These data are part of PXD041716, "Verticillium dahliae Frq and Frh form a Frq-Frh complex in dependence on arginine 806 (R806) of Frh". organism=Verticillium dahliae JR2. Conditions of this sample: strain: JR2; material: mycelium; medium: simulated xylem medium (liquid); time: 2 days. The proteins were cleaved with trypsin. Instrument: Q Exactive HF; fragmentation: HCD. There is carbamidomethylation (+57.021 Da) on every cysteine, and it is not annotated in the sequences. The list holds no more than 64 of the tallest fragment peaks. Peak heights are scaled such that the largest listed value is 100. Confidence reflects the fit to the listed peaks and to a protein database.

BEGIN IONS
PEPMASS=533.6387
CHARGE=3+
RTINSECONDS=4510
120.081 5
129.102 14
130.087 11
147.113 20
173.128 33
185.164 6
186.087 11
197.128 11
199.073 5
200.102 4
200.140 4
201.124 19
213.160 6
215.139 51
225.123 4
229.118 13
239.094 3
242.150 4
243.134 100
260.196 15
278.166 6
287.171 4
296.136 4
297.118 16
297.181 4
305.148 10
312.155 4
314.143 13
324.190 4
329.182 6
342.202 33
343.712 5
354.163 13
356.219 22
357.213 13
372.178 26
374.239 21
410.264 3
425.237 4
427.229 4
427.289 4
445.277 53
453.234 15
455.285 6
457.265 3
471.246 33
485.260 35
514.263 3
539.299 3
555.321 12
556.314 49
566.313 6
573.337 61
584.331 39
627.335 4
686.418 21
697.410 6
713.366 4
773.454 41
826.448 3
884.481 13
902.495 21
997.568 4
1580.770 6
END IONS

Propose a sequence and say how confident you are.
IELEVLESLQANLK
Chance of being right: 99%

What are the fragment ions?
129.102 y1-H2O
130.087 y1-NH3
147.113 y1
173.128 internal-SL-CO
185.164 internal-VL-CO
186.087 internal-AN
200.102 internal-QA
201.124 internal-SL
213.160 internal-VL
215.139 a2
225.123 b2-H2O
229.118 internal-EV
242.150 internal-LQ
243.134 b2
260.196 y2
287.171 y5 2+
314.143 internal-QAN
324.190 internal-LEV-H2O
329.182 internal-SLQ
342.202 internal-LEV
343.712 y6 2+
354.163 internal-ELE-H2O
356.219 b3
357.213 y3-NH3
372.178 internal-ELE
374.239 y3
427.229 internal-LQAN
445.277 y4
455.285 internal-LEVL
457.265 a4
471.246 internal-ELEV
485.260 b4
556.314 y5-NH3
566.313 b5-H2O
573.337 y5
584.331 b5
686.418 y6
697.410 b6
773.454 y7
826.448 b7
884.481 y8-H2O
902.495 y8
997.568 y9-H2O